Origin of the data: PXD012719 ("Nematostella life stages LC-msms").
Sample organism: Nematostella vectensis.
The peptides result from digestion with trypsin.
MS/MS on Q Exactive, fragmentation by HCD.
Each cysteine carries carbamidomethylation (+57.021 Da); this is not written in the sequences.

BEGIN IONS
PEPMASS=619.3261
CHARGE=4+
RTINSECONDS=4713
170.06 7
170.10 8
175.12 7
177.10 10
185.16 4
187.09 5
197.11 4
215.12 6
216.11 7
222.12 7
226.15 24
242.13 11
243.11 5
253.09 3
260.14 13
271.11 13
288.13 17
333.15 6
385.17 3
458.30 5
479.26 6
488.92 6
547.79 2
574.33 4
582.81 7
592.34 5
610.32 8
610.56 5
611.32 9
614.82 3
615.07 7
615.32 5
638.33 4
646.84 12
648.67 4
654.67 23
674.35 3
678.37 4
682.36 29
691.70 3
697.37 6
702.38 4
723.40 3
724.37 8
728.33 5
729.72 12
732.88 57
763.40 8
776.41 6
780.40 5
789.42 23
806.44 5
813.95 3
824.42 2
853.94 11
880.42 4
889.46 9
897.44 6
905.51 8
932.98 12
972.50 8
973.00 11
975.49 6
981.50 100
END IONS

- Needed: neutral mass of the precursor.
  Subtract 1.00728 from the m/z and multiply the result by 4: 2473.275 Da.

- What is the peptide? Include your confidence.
  WTPKPSAELTAQLRDEANKYR
Match confidence: firm

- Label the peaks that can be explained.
  175.12 y1; 780.40 y6; 582.81 y9^2; 646.84 y10^2; 682.36 y11^2; 732.88 y12^2; 488.92 y12^3; 789.42 y13^2; 853.94 y14^2; 889.46 y15^2; 932.98 y16^2; 981.50 y17^2; 654.67 y17^3; 729.72 y19^3; 763.40 y20^3; 288.13 b2; 697.37 b6; 897.44 b8; 638.33 y10-NH3^2; 724.37 y12-NH3^2; 972.50 y17-H2O^2; 973.00 y17-NH3^2; 880.42 b8-NH3; 260.14 a2; 614.82 precursor-H2O^4; 615.07 precursor-NH3^4; 226.15 internal PK; 385.17 internal PSAE; 610.32 internal PKPSAE; 615.32 precursor-NH3^4 M+1

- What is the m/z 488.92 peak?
  What appears at m/z 488.92 is y12^3, namely the last 12 residues (TAQLRDEANKYR), charge 3+.

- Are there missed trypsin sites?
  After R14 and K19; 2 in total.

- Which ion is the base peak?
  You are looking at y17^2 at m/z 981.50, which corresponds to the last 17 residues (PSAELTAQLRDEANKYR), charge 2+.